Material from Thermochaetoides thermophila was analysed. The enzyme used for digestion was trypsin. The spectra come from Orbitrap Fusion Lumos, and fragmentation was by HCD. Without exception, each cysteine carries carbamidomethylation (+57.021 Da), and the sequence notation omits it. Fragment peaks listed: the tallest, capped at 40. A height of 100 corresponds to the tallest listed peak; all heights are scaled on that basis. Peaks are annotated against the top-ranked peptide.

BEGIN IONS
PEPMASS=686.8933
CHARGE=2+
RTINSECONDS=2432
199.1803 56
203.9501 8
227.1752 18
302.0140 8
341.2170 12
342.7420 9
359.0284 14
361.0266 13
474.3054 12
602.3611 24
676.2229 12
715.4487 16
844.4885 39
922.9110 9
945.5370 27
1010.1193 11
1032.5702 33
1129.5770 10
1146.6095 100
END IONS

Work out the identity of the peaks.
1146.6095 y10; 199.1803 a2; 844.4885 y7; 1032.5702 y9; 945.5370 y8; 602.3611 y5; 227.1752 b2; 715.4487 y6; 474.3054 y4; 341.2170 b3; 1129.5770 y10-NH3

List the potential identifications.
LINSTEIQSVLR (secure, 99%)

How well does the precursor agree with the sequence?
From the calculated m/z, 686.8934, an error of -0.1 ppm follows.